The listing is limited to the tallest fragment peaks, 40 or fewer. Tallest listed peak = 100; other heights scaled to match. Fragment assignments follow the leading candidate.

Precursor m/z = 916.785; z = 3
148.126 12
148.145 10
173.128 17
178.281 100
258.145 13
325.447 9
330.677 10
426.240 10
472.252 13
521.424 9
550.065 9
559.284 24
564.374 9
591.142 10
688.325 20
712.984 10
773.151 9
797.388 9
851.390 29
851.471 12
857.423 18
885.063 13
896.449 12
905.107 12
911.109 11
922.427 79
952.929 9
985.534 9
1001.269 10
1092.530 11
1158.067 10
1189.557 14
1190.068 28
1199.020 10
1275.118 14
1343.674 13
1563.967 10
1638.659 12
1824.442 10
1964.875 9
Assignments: 472.252 y4, 559.284 y5, 688.325 y6, 851.390 y7, 922.427 y8, 1092.530 y10, 1189.557 y22++, 258.145 b3, 1343.674 b13, 857.423 b17++, 173.128 a2, 911.109 p-NH3+++, 1190.068 y22++ M+1
Candidate: SIGLGAM(+15.99)NLHGYLAQNGIAYESPEAR
Certainty: high
Modifications: oxidation on M7
Chemical formula: C119H186N34O39S
Bonds covered: 10 of 25
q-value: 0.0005
Protein: Ribonucleoside-diphosphate reductase subunit alpha (nrdE, P50620)
Protein positions: 460-485
Organism: Bacillus subtilis
Precursor neutral mass: 2747.333 Da
Order not fixed by the main ion series: S1-G3, G5-L13, A14-N16, P23-R26

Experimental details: Material from Bacillus subtilis subsp. subtilis str. 168 was analysed. Sample details: strain: 168; material: cells, soluble proteome; treatment: in-cell crosslinking with DSSO; extract: crosslinked peptides enriched by cation exchange and size exclusion chromatography. The enzyme used for digestion was trypsin. Instrument of acquisition: Orbitrap Fusion Lumos.